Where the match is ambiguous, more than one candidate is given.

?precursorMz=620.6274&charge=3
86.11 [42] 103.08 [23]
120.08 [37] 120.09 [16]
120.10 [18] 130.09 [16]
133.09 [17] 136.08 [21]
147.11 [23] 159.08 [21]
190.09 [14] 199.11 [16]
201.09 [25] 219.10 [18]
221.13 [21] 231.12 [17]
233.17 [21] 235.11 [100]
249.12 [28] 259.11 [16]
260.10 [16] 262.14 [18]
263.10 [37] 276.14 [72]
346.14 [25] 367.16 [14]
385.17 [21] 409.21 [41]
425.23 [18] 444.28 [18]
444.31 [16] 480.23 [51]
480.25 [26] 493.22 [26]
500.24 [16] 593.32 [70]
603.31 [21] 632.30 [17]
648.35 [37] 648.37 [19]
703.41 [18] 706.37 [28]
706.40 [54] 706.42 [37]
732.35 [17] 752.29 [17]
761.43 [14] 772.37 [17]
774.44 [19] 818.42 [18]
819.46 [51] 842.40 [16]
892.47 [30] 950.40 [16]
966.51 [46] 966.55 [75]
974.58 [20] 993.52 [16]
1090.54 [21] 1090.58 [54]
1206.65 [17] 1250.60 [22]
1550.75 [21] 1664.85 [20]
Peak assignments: y2 262.14 | y3 409.21 | y4 480.25 | y5 593.32 | y6 706.42 | y7 892.47 | y8 993.52 | y9 1090.58 | y10 1250.60 | b2 263.10 | b3-H2O 346.14 | b4-H2O 493.22 | b8-H2O 950.40 | a2 235.11 | imm(F) 120.08
Top candidate: DFTFVC(+57.02)PTE(+57.02)IIAFDK
Confidence: good
PTMs: carbamidomethylation on C6 and carbamidomethylation on E9
Elemental formula: C86H126N18O26S
Calculated mass: 1858.8811 Da
Error: -11.2 ppm
Matched intensity: 32%
Cleavages seen: 10 of 14
Protein match: Alkyl hydroperoxide reductase C (ahpC, P21762)
Location: 44-58
Observed mass: 1858.860 Da

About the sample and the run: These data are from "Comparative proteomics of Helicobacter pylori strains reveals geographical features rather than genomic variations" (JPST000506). Experimental condition: organism: Helicobacter pylori. Proteins were digested with trypsin.